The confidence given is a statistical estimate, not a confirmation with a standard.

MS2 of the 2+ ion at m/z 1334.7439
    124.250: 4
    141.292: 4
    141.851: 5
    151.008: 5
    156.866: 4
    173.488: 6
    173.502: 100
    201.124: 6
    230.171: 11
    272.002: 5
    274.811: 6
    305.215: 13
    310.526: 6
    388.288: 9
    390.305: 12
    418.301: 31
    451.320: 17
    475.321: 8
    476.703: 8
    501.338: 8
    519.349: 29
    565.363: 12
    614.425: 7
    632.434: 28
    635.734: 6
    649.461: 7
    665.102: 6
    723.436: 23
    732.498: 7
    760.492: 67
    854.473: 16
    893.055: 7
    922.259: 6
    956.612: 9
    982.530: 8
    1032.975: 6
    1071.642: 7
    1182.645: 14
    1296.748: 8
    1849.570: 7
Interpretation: [+304.2071]-LTLQPVDNSTISLQMGTNK[+304.2071]
Assignment confidence: 99%
Modifications: a TMTpro tag on the N-terminus and a TMTpro tag on K19
Elemental formula: C103[13C]14H200N26[15N]4O37S
Theoretical neutral mass: 2667.4762 Da
Precursor mass error: -1.1 ppm
Intensity explained: 57%
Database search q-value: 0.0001
Protein match: Calponin-3 (Cnn3, Q9DAW9)
Protein positions: 233-251
Organism: Mus musculus
Identified fragments:
201.124  internal-IS
305.215  intact tag
390.305  a1
418.301  b1
451.320  y1
501.338  b2-H2O
519.349  b2
565.363  y2
614.425  b3-H2O
632.434  b3
723.436  y4
732.498  a4
760.492  b4
854.473  y5
956.612  b6
982.530  y6
1071.642  b7
1182.645  y8

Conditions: The sample under study is from Mus musculus. The sample was digested using trypsin. Fragmentation: HCD; instrument: Orbitrap Fusion.